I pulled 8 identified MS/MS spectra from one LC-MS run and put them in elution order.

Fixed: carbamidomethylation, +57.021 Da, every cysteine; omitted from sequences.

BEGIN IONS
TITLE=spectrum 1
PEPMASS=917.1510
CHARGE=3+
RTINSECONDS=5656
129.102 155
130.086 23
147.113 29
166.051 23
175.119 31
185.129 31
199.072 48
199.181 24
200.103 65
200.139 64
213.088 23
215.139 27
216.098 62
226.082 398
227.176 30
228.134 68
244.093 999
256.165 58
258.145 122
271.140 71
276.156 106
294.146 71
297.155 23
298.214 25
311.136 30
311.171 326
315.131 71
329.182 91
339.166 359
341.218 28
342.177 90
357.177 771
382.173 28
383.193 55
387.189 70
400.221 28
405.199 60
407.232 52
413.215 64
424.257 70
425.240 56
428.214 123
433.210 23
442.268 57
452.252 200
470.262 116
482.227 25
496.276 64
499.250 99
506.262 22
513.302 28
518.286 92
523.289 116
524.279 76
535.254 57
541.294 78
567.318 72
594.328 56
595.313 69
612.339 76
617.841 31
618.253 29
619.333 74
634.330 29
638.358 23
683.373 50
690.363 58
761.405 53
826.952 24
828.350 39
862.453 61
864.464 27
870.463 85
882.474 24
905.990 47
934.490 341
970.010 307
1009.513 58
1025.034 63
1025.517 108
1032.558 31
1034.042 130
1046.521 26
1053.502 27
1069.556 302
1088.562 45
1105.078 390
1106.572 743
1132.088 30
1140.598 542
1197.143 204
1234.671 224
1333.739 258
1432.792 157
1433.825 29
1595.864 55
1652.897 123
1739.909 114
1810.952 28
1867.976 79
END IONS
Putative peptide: ENIIAAAQAGASGYVVKPFTAATLEEK [0.99]
Molecular formula: C123H197N31O40; Theoretical neutral mass: 2748.4334 Da; Mass error: -0.8 ppm; Bond coverage: 25 of 26
Ion assignments:
  129.102 y1-H2O+
  130.086 y1-NH3+
  147.113 y1+
  185.129 internal-IA
  199.181 internal-II-CO
  200.103 internal-AQ
  200.139 internal-NI-CO
  215.139 internal-TL
  216.098 a2+
  226.082 b2-H2O+
  227.176 internal-II
  228.134 internal-NI
  244.093 b2+
  256.165 internal-IAA
  258.145 y2-H2O+
  271.140 internal-AAQ
  276.156 y2+
  298.214 internal-IIA
  329.182 a3+
  339.166 b3-H2O+
  341.218 internal-NII
  342.177 internal-AAAQ
  357.177 b3+
  387.189 y3-H2O+
  405.199 y3+
  442.268 a4+
  452.252 b4-H2O+
  470.262 b4+
  513.302 a5+
  518.286 y4+
  523.289 b5-H2O+
  524.279 b5-NH3+
  541.294 b5+
  594.328 b6-H2O+
  595.313 b6-NH3+
  612.339 b6+
  617.841 y11++
  619.333 y5+
  683.373 b7+
  690.363 y6+
  761.405 y7+
  826.952 y15++
  862.453 y8+
  864.464 b9-H2O+
  870.463 y16++
  882.474 b9+
  905.990 y17++
  934.490 y18++
  970.010 y19++
  1009.513 y9+
  1025.034 y20-H2O++
  1025.517 y20-NH3++
  1034.042 y20++
  1069.556 y21++
  1088.562 y10-H2O+
  1105.078 y22++
  1106.572 y10+
  1132.088 y23-NH3++
  1140.598 y23++
  1197.143 y24++
  1234.671 y11+
  1333.739 y12+
  1432.792 y13+
  1595.864 y14+
  1652.897 y15+
  1739.909 y16+
  1810.952 y17+
  1867.976 y18+

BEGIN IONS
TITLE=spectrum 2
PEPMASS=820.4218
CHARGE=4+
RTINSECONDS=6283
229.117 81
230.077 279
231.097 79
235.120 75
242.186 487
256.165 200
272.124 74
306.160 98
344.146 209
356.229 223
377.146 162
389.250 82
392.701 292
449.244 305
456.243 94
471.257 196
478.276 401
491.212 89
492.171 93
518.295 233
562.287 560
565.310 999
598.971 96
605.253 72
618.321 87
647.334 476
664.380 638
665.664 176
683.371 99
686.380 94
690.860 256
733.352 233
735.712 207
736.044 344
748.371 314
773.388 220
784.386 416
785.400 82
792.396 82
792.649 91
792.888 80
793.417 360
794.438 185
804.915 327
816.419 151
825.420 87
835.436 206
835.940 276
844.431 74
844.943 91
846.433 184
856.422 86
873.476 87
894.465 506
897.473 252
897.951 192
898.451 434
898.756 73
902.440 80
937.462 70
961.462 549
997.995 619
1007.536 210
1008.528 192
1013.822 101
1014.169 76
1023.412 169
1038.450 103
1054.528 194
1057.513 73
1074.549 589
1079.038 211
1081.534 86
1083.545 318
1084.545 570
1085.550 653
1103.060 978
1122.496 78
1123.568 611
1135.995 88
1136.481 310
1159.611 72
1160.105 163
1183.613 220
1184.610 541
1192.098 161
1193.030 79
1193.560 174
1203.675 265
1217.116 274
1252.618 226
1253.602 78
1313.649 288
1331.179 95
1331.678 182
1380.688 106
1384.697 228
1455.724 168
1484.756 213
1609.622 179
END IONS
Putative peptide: LKNDFDLDLPIAEWLDKEPELHEETLR [0.99]
Molecular formula: C148H228N36O48; Theoretical neutral mass: 3277.6507 Da; Mass error: +2.3 ppm; Bond coverage: 21 of 26
Ion assignments:
  229.117 internal-DL
  230.077 internal-ND
  231.097 internal-ET
  242.186 b2+
  344.146 internal-DLD
  356.229 b3+
  377.146 internal-NDF
  389.250 y3+
  392.701 y6++
  449.244 y7++
  471.257 b4+
  491.212 internal-DFDL
  492.171 internal-NDFD
  518.295 y4+
  562.287 y9++
  598.971 y14+++
  618.321 b5+
  647.334 y5+
  665.664 y16+++
  690.860 y11++
  733.352 b6+
  735.712 y18+++
  736.044 y18+++ isotope
  748.371 y12++
  784.386 y6+
  804.915 y13++
  846.433 b7+
  897.473 y7+
  897.951 y14++
  961.462 b8+
  997.995 y16++
  1054.528 y17++
  1057.513 b9-NH3+
  1074.549 b9+
  1103.060 y18++
  1123.568 y9+
  1159.611 y19++
  1160.105 y19++ isotope
  1217.116 y20++
  1252.618 y10+
  1331.179 y22++
  1331.678 y22++ isotope
  1484.756 b13+

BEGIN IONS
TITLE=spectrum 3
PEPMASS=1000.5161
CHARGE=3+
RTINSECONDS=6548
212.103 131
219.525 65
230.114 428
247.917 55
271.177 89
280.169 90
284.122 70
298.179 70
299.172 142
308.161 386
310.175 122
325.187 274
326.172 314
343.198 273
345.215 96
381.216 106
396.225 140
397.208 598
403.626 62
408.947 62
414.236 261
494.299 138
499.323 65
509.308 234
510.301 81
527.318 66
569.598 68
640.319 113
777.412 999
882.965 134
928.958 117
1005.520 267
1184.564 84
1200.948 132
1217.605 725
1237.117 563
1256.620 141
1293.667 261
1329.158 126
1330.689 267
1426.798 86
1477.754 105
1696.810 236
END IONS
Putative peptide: QTLAISTDTLVAGNHFLPDIDPADLAYK [0.90]
Molecular formula: C135H211N33O44; Theoretical neutral mass: 2998.5288 Da; Mass error: -0.8 ppm; Bond coverage: 13 of 27
Ion assignments:
  212.103 b2-H2O+
  230.114 b2+
  284.122 internal-DPA
  310.175 y2+
  325.187 b3-H2O+
  326.172 b3-NH3+
  343.198 b3+
  381.216 y3+
  396.225 b4-H2O+
  397.208 b4-NH3+
  414.236 b4+
  494.299 y4+
  499.323 a5+
  509.308 b5-H2O+
  510.301 b5-NH3+
  527.318 b5+
  777.412 y7+
  882.965 b17-H2O++
  928.958 y17++
  1005.520 y9+
  1217.605 y11+
  1237.117 y23++
  1293.667 y24++
  1329.158 y25++
  1330.689 y12+
  1477.754 y13+

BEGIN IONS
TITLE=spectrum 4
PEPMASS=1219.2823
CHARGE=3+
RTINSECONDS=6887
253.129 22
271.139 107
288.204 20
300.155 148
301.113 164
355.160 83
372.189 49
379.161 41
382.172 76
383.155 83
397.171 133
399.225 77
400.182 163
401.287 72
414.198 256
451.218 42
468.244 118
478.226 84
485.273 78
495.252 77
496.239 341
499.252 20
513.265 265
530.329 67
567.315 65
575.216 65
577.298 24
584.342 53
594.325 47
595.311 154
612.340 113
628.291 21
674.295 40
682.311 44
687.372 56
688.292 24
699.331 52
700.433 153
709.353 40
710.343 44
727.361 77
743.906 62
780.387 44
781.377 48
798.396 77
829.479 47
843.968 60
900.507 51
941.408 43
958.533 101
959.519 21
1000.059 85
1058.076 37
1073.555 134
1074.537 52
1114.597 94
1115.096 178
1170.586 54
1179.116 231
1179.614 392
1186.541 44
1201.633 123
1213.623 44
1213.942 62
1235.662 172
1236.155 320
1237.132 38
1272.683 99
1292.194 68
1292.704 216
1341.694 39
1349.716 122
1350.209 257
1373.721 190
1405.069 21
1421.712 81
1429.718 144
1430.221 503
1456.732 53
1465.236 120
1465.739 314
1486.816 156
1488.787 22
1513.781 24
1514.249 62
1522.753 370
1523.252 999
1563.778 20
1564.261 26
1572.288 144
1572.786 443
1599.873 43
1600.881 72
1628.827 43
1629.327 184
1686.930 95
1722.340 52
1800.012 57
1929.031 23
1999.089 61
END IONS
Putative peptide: VNGELVDACDLIENDAQLSIITAKDEEGLEIIR [0.98]
Molecular formula: C155H259N41O58S; Theoretical neutral mass: 3654.8298 Da; Mass error: -1.3 ppm; Bond coverage: 26 of 32
Ion assignments:
  253.129 b3-H2O+
  271.139 b3+
  288.204 y2+
  300.155 internal-GEL
  301.113 internal-NGE
  372.189 a4+
  382.172 b4-H2O+
  383.155 b4-NH3+
  399.225 internal-GELV
  400.182 b4+
  401.287 y3+
  414.198 internal-NGEL
  485.273 a5+
  495.252 b5-H2O+
  496.239 b5-NH3+
  513.265 b5+
  530.329 y4+
  584.342 a6+
  594.325 b6-H2O+
  595.311 b6-NH3+
  612.340 b6+
  687.372 y12++
  700.433 y6+
  709.353 b7-H2O+
  710.343 b7-NH3+
  727.361 b7+
  743.906 y13++
  780.387 b8-H2O+
  781.377 b8-NH3+
  798.396 b8+
  829.479 y7+
  843.968 y15++
  900.507 y16++
  941.408 b9-NH3+
  958.533 y8+
  1000.059 y18++
  1073.555 y9+
  1114.597 y20++
  1115.096 y20++ isotope
  1170.586 y21-NH3++
  1179.116 y21++
  1179.614 y21++ isotope
  1186.541 b11+
  1201.633 y10+
  1213.623 precursor-NH3+++
  1235.662 y22++
  1236.155 y22++ isotope
  1272.683 y11+
  1292.194 y23++
  1349.716 y24++
  1350.209 y24++ isotope
  1373.721 y12+
  1429.718 y25++
  1456.732 y26-NH3++
  1465.236 y26++
  1465.739 y26++ isotope
  1486.816 y13+
  1513.781 y27-H2O++
  1514.249 y27-NH3++
  1522.753 y27++
  1523.252 y27++ isotope
  1563.778 b29++
  1572.288 y28++
  1572.786 y28++ isotope
  1599.873 y14+
  1600.881 y14+ isotope
  1628.827 y29++
  1686.930 y15+
  1800.012 y16+
  1999.089 y18+

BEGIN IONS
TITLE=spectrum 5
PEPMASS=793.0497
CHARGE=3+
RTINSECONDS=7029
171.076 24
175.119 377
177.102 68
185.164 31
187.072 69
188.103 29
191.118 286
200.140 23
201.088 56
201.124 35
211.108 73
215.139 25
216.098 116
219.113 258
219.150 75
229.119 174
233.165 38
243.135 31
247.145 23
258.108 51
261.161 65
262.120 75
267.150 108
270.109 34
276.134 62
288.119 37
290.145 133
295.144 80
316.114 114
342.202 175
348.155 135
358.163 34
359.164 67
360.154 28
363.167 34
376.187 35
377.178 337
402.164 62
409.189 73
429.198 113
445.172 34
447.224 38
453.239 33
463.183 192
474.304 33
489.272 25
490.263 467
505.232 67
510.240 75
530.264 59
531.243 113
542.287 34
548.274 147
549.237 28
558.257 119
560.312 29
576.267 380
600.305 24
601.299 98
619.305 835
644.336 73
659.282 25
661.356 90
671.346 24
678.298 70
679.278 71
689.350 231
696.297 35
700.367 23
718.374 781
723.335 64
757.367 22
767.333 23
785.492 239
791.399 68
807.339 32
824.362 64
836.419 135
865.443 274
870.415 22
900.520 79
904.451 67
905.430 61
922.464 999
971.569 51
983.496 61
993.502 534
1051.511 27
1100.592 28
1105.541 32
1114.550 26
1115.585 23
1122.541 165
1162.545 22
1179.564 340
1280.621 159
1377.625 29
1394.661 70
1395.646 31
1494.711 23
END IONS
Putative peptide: FAEDLIFFNTGEAGFVELSDR [0.99]
Molecular formula: C109H157N25O35; Theoretical neutral mass: 2376.1274 Da; Mass error: -0.1 ppm; Bond coverage: 19 of 20
Ion assignments:
  175.119 y1+
  187.072 internal-GE
  188.103 internal-NT-CO
  191.118 a2+
  201.088 internal-AE
  201.124 internal-LS
  215.139 internal-EL-CO
  216.098 internal-NT
  219.113 b2+
  219.150 internal-FV-CO
  229.119 internal-DL
  233.165 internal-IF-CO
  243.135 internal-EL
  247.145 internal-FV
  258.108 internal-GEA
  261.161 internal-IF
  262.120 internal-FN
  267.150 internal-FF-CO
  270.109 internal-TGE-H2O
  276.134 internal-AGF
  288.119 internal-TGE
  290.145 y2+
  295.144 internal-FF
  316.114 internal-AED
  342.202 internal-DLI
  348.155 b3+
  358.163 internal-EDL
  359.164 y3-H2O+
  360.154 y3-NH3+
  363.167 internal-FNT
  376.187 internal-FVE
  377.178 y3+
  402.164 internal-NTGE
  409.189 internal-FFN
  429.198 internal-AEDL
  445.172 b4-H2O+
  463.183 b4+
  489.272 internal-DLIF
  490.263 y4+
  548.274 a5+
  558.257 b5-H2O+
  576.267 b5+
  601.299 y5-H2O+
  619.305 y5+
  661.356 a6+
  671.346 b6-H2O+
  689.350 b6+
  700.367 y6-H2O+
  718.374 y6+
  836.419 b7+
  865.443 y7+
  904.451 y8-H2O+
  905.430 y8-NH3+
  922.464 y8+
  983.496 b8+
  993.502 y9+
  1122.541 y10+
  1162.545 y11-NH3+
  1179.564 y11+
  1280.621 y12+
  1377.625 y13-NH3+
  1394.661 y13+

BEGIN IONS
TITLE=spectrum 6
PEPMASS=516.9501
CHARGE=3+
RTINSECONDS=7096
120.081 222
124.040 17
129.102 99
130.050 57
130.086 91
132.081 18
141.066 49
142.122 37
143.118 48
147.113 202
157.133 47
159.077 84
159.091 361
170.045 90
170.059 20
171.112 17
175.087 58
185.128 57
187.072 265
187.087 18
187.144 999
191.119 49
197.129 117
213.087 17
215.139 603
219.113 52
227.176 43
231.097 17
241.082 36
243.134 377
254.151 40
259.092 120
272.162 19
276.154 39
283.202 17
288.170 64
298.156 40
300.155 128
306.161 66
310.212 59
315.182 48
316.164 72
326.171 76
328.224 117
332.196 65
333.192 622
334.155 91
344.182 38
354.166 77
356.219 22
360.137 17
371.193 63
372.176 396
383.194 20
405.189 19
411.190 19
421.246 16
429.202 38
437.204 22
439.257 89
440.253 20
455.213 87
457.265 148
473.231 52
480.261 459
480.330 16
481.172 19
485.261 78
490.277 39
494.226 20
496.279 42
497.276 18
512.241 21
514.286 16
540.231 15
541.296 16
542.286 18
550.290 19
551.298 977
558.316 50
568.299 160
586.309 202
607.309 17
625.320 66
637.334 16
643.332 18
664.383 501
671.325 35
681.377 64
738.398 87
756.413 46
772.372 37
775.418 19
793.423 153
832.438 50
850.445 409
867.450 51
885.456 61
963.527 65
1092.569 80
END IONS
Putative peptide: TILEELGEIAFWK [0.99]
Molecular formula: C74H113N15O21; Theoretical neutral mass: 1547.8235 Da; Mass error: +3.2 ppm; Bond coverage: 11 of 12
Ion assignments:
  120.081 imm(F)
  129.102 y1-H2O+
  130.086 y1-NH3+
  143.118 internal-LG-CO
  147.113 y1+
  157.133 internal-IA-CO
  159.077 internal-GE-CO
  159.091 imm(W)
  171.112 internal-LG
  185.128 internal-IA
  187.072 internal-GE
  187.144 a2+
  191.119 internal-AF-CO
  197.129 b2-H2O+
  215.139 b2+
  219.113 internal-AF
  227.176 internal-IL
  231.097 internal-EE-CO
  241.082 internal-EE-H2O
  243.134 internal-LE
  259.092 internal-EE
  276.154 y4++
  300.155 internal-ELG
  306.161 internal-FW-CO
  310.212 b3-H2O+
  315.182 y2-H2O+
  316.164 y2-NH3+
  328.224 b3+
  332.196 internal-IAF
  333.192 y2+
  334.155 internal-FW
  354.166 internal-LEE-H2O
  356.219 internal-ILE
  371.193 internal-GEIA
  372.176 internal-LEE
  429.202 internal-EELG
  439.257 b4-H2O+
  457.265 b4+
  480.261 y3+
  485.261 internal-ILEE
  551.298 y4+
  558.316 a5+
  568.299 b5-H2O+
  586.309 b5+
  664.383 y5+
  681.377 b6-H2O+
  738.398 b7-H2O+
  756.413 b7+
  775.418 y6-H2O+
  793.423 y6+
  832.438 y7-H2O+
  850.445 y7+
  867.450 b8-H2O+
  885.456 b8+
  963.527 y8+
  1092.569 y9+

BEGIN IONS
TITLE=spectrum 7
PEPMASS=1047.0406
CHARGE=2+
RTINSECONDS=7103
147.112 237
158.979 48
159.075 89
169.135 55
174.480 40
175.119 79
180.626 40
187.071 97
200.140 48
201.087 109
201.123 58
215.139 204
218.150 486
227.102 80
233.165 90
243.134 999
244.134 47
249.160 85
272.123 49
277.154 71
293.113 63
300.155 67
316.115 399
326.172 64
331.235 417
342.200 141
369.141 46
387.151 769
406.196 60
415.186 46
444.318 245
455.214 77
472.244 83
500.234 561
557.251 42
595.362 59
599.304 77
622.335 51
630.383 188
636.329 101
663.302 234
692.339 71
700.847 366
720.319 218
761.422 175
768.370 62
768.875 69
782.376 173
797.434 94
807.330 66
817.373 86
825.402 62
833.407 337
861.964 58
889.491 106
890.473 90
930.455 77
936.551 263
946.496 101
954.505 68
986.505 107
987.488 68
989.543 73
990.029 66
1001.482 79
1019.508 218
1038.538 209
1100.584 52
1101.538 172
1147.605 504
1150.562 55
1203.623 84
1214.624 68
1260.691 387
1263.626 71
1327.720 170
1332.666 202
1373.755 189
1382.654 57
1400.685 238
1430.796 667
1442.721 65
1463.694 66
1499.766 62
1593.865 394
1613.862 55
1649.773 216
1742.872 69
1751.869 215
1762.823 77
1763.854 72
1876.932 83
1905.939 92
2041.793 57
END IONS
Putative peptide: DAEALYGLLKEEMGEILAK [0.99]
Molecular formula: C93H153N21O31S; Theoretical neutral mass: 2092.0762 Da; Mass error: -4.6 ppm; Bond coverage: 17 of 18
Ion assignments:
  147.112 y1+
  159.075 a2+
  187.071 b2+
  200.140 y2-H2O+
  201.087 internal-AE
  201.123 y2-NH3+
  215.139 internal-EI-CO
  218.150 y2+
  243.134 internal-EI
  249.160 internal-LY-CO
  272.123 internal-AEA
  277.154 internal-LY
  300.155 internal-GEI
  316.115 b3+
  331.235 y3+
  369.141 b4-H2O+
  387.151 b4+
  444.318 y4+
  472.244 a5+
  500.234 b5+
  622.335 y11-NH3++
  630.383 y6+
  663.302 b6+
  720.319 b7+
  761.422 y7+
  797.434 y14++
  825.402 b15++
  833.407 b8+
  889.491 y16++
  890.473 y8+
  946.496 b9+
  989.543 y18++
  1019.508 y9+
  1038.538 precursor-NH3++
  1147.605 y10+
  1203.623 b11+
  1260.691 y11+
  1332.666 b12+
  1373.755 y12+
  1430.796 y13+
  1463.694 b13+
  1593.865 y14+
  1649.773 b15+

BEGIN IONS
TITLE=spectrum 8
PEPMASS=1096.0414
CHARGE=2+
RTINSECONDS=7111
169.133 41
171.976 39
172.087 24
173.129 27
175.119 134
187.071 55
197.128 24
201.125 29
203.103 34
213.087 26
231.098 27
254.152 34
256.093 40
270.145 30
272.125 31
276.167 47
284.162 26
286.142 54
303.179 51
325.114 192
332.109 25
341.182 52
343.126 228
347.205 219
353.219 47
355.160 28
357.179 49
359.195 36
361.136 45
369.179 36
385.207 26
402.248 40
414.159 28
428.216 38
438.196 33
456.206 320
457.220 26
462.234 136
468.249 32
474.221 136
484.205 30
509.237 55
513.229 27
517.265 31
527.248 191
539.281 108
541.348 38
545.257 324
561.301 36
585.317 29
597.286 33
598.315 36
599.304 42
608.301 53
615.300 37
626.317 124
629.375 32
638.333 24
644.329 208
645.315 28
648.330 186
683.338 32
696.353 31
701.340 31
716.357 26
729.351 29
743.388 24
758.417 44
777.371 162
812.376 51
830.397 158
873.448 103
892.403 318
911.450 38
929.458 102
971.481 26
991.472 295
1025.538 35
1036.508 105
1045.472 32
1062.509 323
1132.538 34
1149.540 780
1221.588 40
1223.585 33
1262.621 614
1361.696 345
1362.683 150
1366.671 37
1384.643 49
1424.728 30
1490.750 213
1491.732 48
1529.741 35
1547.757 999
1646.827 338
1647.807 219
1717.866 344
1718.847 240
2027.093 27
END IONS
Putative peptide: DASSIAVGEVISAVDESVDATR [0.99]
Molecular formula: C90H151N25O38; Theoretical neutral mass: 2190.0652 Da; Mass error: +1.4 ppm; Bond coverage: 19 of 21
Ion assignments:
  173.129 internal-SI-CO
  175.119 y1+
  187.071 b2+
  201.125 internal-SI
  256.093 b3-H2O+
  276.167 y2+
  286.142 internal-VGE
  332.109 internal-DES
  343.126 b4-H2O+
  347.205 y3+
  357.179 internal-AVGE
  359.195 internal-ASSI
  361.136 b4+
  385.207 internal-VGEV
  456.206 b5-H2O+
  462.234 y4+
  474.221 b5+
  517.265 a6+
  527.248 b6-H2O+
  545.257 b6+
  561.301 y5+
  626.317 b7-H2O+
  644.329 b7+
  648.330 y6+
  683.338 b8-H2O+
  777.371 y7+
  812.376 b9-H2O+
  830.397 b9+
  892.403 y8+
  911.450 b10-H2O+
  929.458 b10+
  991.472 y9+
  1062.509 y10+
  1149.540 y11+
  1262.621 y12+
  1361.696 y13+
  1490.750 y14+
  1529.741 y15-H2O+
  1547.757 y15+
  1646.827 y16+
  1717.866 y17+

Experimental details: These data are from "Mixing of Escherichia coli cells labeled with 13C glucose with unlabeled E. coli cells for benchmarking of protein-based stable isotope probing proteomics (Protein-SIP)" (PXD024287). Species: Escherichia coli. Benchmark for protein-based stable isotope probing (Protein-SIP) algorithms. Escherichia coli was grown to near-complete labeling on M9 glucose in which 1% or 10% of the glucose was single-carbon (13C2) or fully labeled (13C1-6) 13C glucose, in triplicate cultures. Labeled cells were then mixed with unlabeled cells at fixed ratios (50% to 99% unlabeled) to test quantification of partial labeling. Conditions of this sample: strain: K-12; material: cell pellet; medium: M9 minimal medium with glucose. The digest was prepared with trypsin. Setup: Q Exactive Plus, HCD.